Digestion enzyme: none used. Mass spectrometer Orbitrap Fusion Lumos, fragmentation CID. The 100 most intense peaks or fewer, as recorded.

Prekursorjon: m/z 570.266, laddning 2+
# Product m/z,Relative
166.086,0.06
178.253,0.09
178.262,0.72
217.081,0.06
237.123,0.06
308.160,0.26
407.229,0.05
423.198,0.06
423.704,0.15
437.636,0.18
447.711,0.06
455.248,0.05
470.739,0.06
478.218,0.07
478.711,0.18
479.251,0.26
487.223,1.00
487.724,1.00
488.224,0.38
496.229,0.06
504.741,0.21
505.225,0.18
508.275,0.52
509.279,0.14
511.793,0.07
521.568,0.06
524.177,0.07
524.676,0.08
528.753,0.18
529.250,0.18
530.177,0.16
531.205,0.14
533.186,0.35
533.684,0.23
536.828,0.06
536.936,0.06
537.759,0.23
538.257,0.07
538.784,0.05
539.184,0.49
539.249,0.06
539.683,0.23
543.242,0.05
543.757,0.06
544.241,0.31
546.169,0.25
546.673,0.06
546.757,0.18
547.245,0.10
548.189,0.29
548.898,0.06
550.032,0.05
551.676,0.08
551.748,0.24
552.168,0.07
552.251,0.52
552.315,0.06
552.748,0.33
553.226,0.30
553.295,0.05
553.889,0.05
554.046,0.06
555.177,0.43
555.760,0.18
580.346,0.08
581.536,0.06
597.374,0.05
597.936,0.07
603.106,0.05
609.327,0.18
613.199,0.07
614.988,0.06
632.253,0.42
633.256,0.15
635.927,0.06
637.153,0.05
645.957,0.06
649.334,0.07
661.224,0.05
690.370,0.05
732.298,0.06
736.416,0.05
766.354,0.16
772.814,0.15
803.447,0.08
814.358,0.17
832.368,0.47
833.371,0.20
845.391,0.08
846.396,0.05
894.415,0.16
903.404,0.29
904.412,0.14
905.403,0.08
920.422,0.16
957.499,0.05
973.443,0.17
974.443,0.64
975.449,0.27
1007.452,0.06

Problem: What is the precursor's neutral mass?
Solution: First m/z − 1.00728, then × 2: 1138.517 Da.

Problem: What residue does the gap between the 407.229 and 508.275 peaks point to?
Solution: The interval measures 101.046 and matches threonine (T), residue mass 101.048.

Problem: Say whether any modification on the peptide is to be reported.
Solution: None.

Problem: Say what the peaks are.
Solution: {"166.086": "y(1)", "237.123": "y(2)", "308.160": "y(3)", "407.229": "y(4)", "508.275": "y(5)", "509.279": "y(5) iso1", "531.205": "b(5)", "609.327": "y(6)", "632.253": "b(6)", "633.256": "b(6) iso1", "814.358": "b(8)-H2O", "832.368": "b(8)", "833.371": "b(8) iso1", "903.404": "b(9)", "904.412": "b(9) iso1", "974.443": "b(10)", "975.449": "b(10) iso1"}

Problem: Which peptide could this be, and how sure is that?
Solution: AEQDSTTVAAF
Confidence: very strong